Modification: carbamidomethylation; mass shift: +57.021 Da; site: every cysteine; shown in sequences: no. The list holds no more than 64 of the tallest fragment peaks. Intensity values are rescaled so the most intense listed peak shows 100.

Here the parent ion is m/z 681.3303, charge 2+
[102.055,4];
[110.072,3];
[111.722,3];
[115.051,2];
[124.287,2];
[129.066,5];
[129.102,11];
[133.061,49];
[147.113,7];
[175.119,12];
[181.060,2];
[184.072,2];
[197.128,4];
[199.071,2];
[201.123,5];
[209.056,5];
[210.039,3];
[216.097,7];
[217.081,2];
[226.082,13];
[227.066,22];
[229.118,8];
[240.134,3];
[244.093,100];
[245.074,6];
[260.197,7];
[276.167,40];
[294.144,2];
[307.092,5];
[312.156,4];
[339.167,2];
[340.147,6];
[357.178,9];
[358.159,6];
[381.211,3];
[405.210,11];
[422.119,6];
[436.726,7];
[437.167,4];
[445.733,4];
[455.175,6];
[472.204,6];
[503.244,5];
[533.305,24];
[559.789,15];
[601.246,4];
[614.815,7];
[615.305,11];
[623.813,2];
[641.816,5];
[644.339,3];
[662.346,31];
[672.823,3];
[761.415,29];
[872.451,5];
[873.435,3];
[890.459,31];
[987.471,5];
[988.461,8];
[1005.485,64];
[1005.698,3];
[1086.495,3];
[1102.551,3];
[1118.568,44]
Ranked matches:
#1 DQLDEVEKETR (near certain, 99%)
Formula: C55H92N16O24 | Precursor mass error: -0.7 ppm | Matched intensity: 79% | Bonds covered: 10 of 10 | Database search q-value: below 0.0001
What each peak is:
244.093 b2
1005.485 y8
1118.568 y9
276.167 y2
890.459 y7
662.346 y5
761.415 y6
533.305 y4
227.066 b2-NH3
559.789 y9++
226.082 b2-H2O
175.119 y1
615.305 y10-NH3++
405.210 y3
357.178 b3
988.461 y8-NH3
229.118 internal LD
436.726 y7-H2O++
614.815 y10-H2O++
216.097 a2
472.204 b4
340.147 b3-NH3
358.159 internal LDE
455.175 b4-NH3
872.451 y7-H2O
503.244 y8++
987.471 y8-H2O
201.123 internal LD-CO
601.246 b5
102.055 immonium E
445.733 y7++
672.823 parent-NH3++
381.211 y6++
1086.495 b9
873.435 y7-NH3
644.339 y5-H2O
623.813 y10++
339.167 b3-H2O

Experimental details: Organism: Homo sapiens. The sample was digested using trypsin. For these measurements the instrument was Q Exactive Plus and fragmentation was done by HCD.